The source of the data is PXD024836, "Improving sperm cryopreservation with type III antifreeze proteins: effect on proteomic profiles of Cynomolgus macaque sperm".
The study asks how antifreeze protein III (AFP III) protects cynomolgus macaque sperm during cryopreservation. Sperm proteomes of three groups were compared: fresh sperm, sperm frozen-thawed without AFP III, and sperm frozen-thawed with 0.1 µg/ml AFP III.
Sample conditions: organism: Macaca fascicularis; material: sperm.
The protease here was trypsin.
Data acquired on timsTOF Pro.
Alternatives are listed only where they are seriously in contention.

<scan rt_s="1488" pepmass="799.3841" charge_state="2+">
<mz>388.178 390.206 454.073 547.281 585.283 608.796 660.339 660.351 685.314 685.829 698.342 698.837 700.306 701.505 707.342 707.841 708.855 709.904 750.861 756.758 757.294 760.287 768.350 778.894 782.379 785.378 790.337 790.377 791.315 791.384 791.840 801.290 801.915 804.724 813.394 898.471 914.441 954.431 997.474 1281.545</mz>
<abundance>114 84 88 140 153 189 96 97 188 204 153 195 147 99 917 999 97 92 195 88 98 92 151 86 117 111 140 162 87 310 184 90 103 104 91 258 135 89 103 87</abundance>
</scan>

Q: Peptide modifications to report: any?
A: None.

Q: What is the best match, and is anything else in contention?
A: PSPTTTDLTHQNTGK
Estimated confidence: near certain

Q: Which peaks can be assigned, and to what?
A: y13 2+ M+1 (707.841), y13 2+ (707.342), y8 (898.471), y13-NH3 2+ (698.837), y14 2+ (750.861), parent-H2O 2+ (790.377), b6 (585.283), y13-H2O 2+ (698.342), y7-NH3 (768.350), b7 (700.306), y5 (547.281), b9 (914.441), y7 (785.378), b8 (813.394)

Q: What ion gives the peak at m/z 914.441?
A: m/z 914.441 = b9; the first 9 residues (PSPTTTDLT), charge 1+.

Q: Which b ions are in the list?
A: b6, b7, b8 and b9.